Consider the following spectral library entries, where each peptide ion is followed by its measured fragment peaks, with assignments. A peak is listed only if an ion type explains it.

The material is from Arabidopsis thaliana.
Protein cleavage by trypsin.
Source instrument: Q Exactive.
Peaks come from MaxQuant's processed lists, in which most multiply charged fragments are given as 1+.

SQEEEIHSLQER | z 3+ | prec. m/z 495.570
173.1280 10 internal SL-CO
175.1184 13 y1
199.0710 4 b2-NH3
201.1226 6 internal SL
216.0969 29 b2
327.1285 5 b3-H2O
388.1340 6 internal EEE
432.2184 6 y3
441.7408 15 y7++
497.2553 11 y8-H2O++
545.3010 10 y4
570.7817 14 y9++
632.3329 100 y5
769.3925 87 y6
1122.5491 39 y9-H2O
1251.5906 78 y10-H2O
1269.5992 43 y10
Conf.: almost certain, 99%

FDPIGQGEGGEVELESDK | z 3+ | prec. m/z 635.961
129.1016 8 y1-H2O
186.0866 12 internal GQ
187.0707 23 internal GE
263.1022 10 b2
349.1711 19 y3
360.1531 12 b3
473.2400 12 b4
478.2106 22 y4
591.2979 37 y5
720.3403 100 y6
819.4084 60 y7
1062.4915 32 y10
Conf.: almost certain, 99%

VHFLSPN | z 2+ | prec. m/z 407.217
120.0808 10 F immonium
209.1400 9 a2
212.1030 6 y2-H2O
213.0867 40 y2-NH3
230.1131 87 y2
237.1340 100 b2
285.1348 12 internal HF
317.1454 11 y3
384.2029 83 b3
566.3074 84 b5-H2O
584.3183 78 b5
Conf.: highly likely, 90%

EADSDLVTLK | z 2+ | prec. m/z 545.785
130.0862 35 y1-NH3
147.1121 26 y1
173.0913 42 a2
183.0761 22 b2-H2O
260.1961 48 y2
298.1017 26 b3-H2O
361.2437 100 y3
460.3130 44 y4
573.3943 72 y5
688.4205 26 y6
775.4521 49 y7
890.4820 85 y8
Conf.: almost certain, 99%